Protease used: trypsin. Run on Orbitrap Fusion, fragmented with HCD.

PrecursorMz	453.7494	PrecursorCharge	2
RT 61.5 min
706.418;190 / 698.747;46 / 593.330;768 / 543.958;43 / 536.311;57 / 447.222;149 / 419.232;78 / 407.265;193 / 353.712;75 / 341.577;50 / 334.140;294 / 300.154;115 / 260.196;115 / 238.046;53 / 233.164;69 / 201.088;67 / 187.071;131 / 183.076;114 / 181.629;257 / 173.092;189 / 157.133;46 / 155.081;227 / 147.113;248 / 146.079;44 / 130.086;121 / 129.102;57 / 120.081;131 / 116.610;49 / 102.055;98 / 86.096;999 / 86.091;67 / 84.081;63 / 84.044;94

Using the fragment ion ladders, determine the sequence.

At charge 2+, a precursor m/z of 453.7494 gives a neutral mass of 905.484 Da.

With water plus a proton (19.018) as the starting point, the y ladder from the C-terminus reads:
y1 147.113: +128.095 = K
y2 260.196: +113.083 = L/I
y3 407.265: +147.069 = F
y4 536.311: +129.046 = E
y5 593.330: +57.019 = G
y6 706.418: +113.088 = L/I
Whole peptide (MH+) minus the last y ion: 200.07 = maybe A + E, or C + P; order not shown

So far the sequence reads [gap 200.07]LGEFLK, with masses in place of the unread parts. L is written for L/I.

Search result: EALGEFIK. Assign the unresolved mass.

The gap of 200.07 is EA, calculated 200.080.
Peptide mass: 905.486 Da (calculated).

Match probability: 99%
Fragment ions: 86.096 -> imm L/I; 593.330 -> y5+; 334.140 -> internal GEF; 147.113 -> y1+; 407.265 -> y3+; 706.418 -> y6+; 173.092 -> a2+; 447.222 -> internal LGEF; 120.081 -> imm F; 187.071 -> internal GE; 130.086 -> y1-NH3+; 300.154 -> internal LGE; 260.196 -> y2+; 183.076 -> b2-H2O+; 102.055 -> a1+; 84.044 -> imm E-H2O; 353.712 -> y6++; 201.088 -> b2+; 84.081 -> imm K-NH3; 536.311 -> y4+; 129.102 -> y1-H2O+